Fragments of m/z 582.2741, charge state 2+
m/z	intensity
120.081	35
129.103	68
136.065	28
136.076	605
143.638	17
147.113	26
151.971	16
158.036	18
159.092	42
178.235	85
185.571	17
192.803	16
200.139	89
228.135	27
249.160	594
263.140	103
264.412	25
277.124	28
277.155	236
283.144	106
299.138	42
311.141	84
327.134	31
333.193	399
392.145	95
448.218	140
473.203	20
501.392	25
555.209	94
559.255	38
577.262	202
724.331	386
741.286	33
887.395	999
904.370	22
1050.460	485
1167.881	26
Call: IYYFEDWK
How sure: confident
Elemental formula: C59H74N10O15
Theoretical neutral mass: 1162.5335 Da
Precursor error: +0.1 ppm
Matched intensity: 89%
Source protein: Esterase FE4-like (LOC113492818, A0A7E5VDE7)
Location: 344-351
Protein's organism: Trichoplusia ni
Neutral mass: 1162.534 Da
Stretches of unproven order: none
Annotation:
mz,ion
120.081,imm F
129.103,y(1)-H2O
136.076,imm Y
147.113,y(1)
159.092,imm W
249.160,a(2)
277.155,b(2)
283.144,internal YF-CO
299.138,internal YY-CO
311.141,internal YF
327.134,internal YY
333.193,y(2)
392.145,internal FED
448.218,y(3)
555.209,internal YFED
559.255,y(4)-H2O
577.262,y(4)
724.331,y(5)
887.395,y(6)
1050.460,y(7)

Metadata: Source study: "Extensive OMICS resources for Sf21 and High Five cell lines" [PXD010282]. The study covers Spodoptera frugiperda and Trichoplusia ni. Recorded for this sample: strain: High Five; material: cells; extract: tryptic peptides, high pH reversed-phase prefractionated; method: MaxQuant Andromeda peak list, HCD FTMS. The proteins had been digested by trypsin. Multiply charged fragments may be listed at their singly charged m/z, since the data were charge-deconvoluted.